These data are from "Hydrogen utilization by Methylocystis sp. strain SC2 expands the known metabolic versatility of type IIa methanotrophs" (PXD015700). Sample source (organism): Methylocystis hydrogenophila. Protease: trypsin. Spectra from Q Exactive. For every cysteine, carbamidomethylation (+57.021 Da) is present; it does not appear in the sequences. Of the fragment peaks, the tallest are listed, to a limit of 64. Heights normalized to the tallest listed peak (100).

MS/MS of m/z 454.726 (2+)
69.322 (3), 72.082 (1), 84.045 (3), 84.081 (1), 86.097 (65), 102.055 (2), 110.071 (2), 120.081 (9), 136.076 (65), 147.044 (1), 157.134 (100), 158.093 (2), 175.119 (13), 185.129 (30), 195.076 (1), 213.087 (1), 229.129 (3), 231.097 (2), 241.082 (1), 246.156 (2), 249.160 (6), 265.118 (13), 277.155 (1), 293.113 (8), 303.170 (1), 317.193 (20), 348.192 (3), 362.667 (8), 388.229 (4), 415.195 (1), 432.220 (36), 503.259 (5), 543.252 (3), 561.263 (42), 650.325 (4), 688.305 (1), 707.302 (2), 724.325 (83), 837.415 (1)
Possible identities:
* ALYEDAAR (prob. 99%)
Calculated monoisotopic mass: 907.4399 Da; Cleavages seen: 7 of 7; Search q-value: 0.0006; Observed mass: 907.437 Da
Peak labels: [(84.045, "imm E-H2O"), (86.097, "imm L/I"), (102.055, "imm E"), (136.076, "imm Y"), (157.134, "a2"), (158.093, "y1-NH3"), (175.119, "y1"), (185.129, "b2"), (229.129, "y2-NH3"), (246.156, "y2"), (249.160, "internal LY-CO"), (265.118, "internal YE-CO"), (277.155, "internal LY"), (293.113, "internal YE"), (317.193, "y3"), (348.192, "b3"), (362.667, "y6(2+)"), (415.195, "y4-NH3"), (432.220, "y4"), (543.252, "y5-H2O"), (561.263, "y5"), (707.302, "y6-NH3"), (724.325, "y6"), (837.415, "y7")]